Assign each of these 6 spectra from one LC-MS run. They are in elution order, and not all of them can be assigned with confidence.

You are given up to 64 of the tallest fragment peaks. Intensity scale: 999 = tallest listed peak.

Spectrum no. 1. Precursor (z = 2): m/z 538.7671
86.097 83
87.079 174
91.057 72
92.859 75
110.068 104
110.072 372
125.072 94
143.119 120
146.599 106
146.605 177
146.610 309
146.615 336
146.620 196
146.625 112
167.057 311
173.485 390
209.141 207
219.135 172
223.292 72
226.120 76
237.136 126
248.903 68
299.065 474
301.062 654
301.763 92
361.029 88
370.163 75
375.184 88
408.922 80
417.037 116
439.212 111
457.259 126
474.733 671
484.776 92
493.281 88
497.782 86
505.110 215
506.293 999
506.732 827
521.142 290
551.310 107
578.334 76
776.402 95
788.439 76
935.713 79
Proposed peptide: no reliable match
Neutral mass: 1075.520 Da

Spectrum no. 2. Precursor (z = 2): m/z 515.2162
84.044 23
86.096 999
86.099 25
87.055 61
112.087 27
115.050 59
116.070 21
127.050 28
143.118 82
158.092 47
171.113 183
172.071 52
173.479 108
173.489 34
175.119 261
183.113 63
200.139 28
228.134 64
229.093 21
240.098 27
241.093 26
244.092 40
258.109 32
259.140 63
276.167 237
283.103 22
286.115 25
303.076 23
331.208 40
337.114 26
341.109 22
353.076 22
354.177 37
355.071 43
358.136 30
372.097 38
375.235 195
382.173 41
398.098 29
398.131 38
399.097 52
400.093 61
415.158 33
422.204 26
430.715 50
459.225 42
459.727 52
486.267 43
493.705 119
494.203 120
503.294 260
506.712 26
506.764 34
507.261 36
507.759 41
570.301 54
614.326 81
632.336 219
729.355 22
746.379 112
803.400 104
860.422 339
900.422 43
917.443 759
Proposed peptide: unknown
Neutral mass: 1028.418 Da

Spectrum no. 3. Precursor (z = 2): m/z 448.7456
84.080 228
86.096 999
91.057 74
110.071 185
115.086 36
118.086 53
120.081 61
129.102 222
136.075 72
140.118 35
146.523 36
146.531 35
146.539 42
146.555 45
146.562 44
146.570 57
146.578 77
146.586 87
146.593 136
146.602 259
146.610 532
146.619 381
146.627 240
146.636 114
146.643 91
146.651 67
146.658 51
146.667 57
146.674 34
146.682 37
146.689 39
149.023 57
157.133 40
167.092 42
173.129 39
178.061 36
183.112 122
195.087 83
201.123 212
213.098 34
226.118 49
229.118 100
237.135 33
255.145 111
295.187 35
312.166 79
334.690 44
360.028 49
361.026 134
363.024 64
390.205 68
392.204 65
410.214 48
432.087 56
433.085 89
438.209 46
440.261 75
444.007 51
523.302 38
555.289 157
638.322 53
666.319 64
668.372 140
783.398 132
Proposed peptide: LDIDKGHV [0.99]
Modifications: none
Share of listed intensity explained: 40%
Cleavages seen: 7 of 7
Protein: ATP-dependent RNA helicase DDX1 (DDX1, Q92499)
Neutral mass: 895.477 Da
Order taken from the database: none
Matched peaks:
mz,ion
84.080,imm K-NH3
86.096,imm L/I
110.071,imm H
118.086,y1
201.123,a2
229.118,b2
237.135,y2-H2O
255.145,y2
312.166,y3
334.690,y6²⁺
390.205,b7²⁺
392.204,y7²⁺
438.209,internal-DKGH
440.261,y4
555.289,y5
668.372,y6
783.398,y7

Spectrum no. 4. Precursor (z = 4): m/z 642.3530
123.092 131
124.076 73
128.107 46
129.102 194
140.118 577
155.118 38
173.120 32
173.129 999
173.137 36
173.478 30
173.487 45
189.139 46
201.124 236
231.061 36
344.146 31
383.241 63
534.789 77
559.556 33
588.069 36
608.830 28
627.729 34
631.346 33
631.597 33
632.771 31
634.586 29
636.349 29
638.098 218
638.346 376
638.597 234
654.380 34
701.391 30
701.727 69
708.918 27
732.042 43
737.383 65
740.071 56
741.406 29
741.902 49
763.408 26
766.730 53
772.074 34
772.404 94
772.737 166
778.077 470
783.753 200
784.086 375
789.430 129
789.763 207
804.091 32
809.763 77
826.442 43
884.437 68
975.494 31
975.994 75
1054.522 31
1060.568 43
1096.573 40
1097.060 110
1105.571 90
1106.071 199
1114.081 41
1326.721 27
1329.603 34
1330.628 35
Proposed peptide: not identified
Neutral mass: 2565.383 Da

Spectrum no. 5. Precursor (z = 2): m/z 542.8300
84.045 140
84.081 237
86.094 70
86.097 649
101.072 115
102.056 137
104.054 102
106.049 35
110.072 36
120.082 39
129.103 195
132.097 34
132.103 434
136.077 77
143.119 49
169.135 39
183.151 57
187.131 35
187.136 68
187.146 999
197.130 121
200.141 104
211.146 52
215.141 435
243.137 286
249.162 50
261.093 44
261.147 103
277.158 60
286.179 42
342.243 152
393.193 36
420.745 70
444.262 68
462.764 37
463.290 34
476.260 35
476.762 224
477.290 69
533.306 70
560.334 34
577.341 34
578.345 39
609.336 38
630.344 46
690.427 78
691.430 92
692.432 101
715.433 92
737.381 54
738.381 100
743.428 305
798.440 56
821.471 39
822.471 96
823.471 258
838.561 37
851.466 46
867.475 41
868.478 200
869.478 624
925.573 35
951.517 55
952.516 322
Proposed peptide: VTSRWIPLI [0.65]
Neutral mass: 1083.645 Da
Matched peaks:
mz,ion
86.097,imm L/I
132.103,y1
342.243,y3
420.745,b7²⁺
444.262,b4
477.290,b8²⁺
630.344,b5
715.433,a6
743.428,b6
822.471,b7-H2O
Another precursor seems to contribute: TLAKYLMEL (2+, m/z 541.30): b2 215.141, y2 261.147, b3 286.179, b5 577.341, b6 690.427, b7 821.471, y7 867.475

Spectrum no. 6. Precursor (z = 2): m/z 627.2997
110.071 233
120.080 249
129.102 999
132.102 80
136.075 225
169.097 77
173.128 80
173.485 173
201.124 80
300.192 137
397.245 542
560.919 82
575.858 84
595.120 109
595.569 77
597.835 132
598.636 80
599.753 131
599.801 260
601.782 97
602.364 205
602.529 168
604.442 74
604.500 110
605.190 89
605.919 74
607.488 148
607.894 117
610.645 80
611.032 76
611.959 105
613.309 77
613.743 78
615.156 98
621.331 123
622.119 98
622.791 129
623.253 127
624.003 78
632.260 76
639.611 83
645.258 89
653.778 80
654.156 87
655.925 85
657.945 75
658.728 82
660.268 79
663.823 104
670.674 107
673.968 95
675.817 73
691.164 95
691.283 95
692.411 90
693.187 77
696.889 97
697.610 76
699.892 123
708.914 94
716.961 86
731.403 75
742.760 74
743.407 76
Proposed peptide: unassigned
Neutral mass: 1252.585 Da

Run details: The sample analysed here came from Homo sapiens. Sample conditions: run type: fraction series; strain: SK-N-MC expressing HLA-A*02:01; material: cells; health: Ewing sarcoma; treatment: interferon gamma; dose: 100 IU/mL; time: 24 h; extract: HLA class I peptides (bb7.2 immunoprecipitation); fraction: 6. Peptides analyzed as is, no protease digest. Peptides were fragmented with HCD and the spectra were recorded on Orbitrap Fusion.